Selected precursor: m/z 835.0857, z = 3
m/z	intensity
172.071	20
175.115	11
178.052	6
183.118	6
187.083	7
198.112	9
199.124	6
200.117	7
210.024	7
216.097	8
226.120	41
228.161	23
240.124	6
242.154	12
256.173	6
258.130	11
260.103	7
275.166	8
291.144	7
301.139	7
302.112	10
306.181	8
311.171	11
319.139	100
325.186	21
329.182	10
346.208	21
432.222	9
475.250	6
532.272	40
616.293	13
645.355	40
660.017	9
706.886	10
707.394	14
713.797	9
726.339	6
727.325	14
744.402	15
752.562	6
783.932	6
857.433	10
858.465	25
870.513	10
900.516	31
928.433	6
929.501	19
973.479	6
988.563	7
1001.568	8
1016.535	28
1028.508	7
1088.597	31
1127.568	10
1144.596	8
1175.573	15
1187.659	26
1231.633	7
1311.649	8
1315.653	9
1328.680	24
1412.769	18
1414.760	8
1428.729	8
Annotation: y3 +AQK at 346.208; y4 +E at 475.250; y5 +G at 532.272; y6 +L at 645.355; y8 +NV at 858.465; y9 +A at 929.501; y10 +S at 1016.535; y11 +Q at 1144.596; y12 +S at 1231.633; y13 +P at 1328.680; b2 +NG at 172.071; b3 +F at 319.139; b4 +I at 432.222; b10 at 1175.573; y3-NH3 at 329.182; y11-NH3 at 1127.568; y13-NH3 at 1311.649; b3-NH3 at 302.112; a3 at 291.144; internal-QS at 216.097
Best match: NGFIQSLKD(cam)DPSQSANVLGEAQK (less likely, 30%); alternatively NGFIQSLKDD(cam)PSQSANVLGEAQK (less likely, 30%); alternatively NGFIQSLK(cam)DDPSQSANVLGEAQK (less likely, 10%)
The fragments leave the site open.
Precursor neutral mass: 2502.235 Da

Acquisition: Sample: Mus musculus. Conditions of this sample: extract: anti-Kv1.2 immunoprecipitate (CHAPS-solubilised). The proteins had been digested by trypsin. Tandem mass spectra were obtained on Q Exactive.